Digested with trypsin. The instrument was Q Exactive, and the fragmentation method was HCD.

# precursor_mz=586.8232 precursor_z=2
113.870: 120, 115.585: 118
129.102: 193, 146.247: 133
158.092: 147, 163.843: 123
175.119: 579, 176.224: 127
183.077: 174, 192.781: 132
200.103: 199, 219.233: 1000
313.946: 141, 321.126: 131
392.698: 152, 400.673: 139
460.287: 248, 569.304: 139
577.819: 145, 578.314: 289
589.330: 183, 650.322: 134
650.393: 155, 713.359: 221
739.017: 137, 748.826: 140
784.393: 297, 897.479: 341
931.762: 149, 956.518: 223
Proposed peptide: AQERVEAITR (99%)
Mods: none | Theoretical neutral mass: 1171.6309 Da | Error: +0.8 ppm | Bonds covered: 6 of 9 | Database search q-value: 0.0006 | Order not fixed by the main ion series: A1-Q2, E3-V5
Interpreted peaks:
113.870: 120 unknown, 115.585: 118 unknown
129.102: 193 unknown, 146.247: 133 unknown
158.092: 147 y1-NH3, 163.843: 123 unknown
175.119: 579 y1, 176.224: 127 unknown
183.077: 174 b2-NH3, 192.781: 132 unknown
200.103: 199 b2, 219.233: 1000 unknown
313.946: 141 unknown, 321.126: 131 unknown
392.698: 152 b7++, 400.673: 139 unknown
460.287: 248 y4, 569.304: 139 unknown
577.819: 145 p-H2O++, 578.314: 289 p-NH3++
589.330: 183 y5, 650.322: 134 unknown
650.393: 155 unknown, 713.359: 221 b6
739.017: 137 unknown, 748.826: 140 unknown
784.393: 297 b7, 897.479: 341 b8
931.762: 149 unknown, 956.518: 223 y8-NH3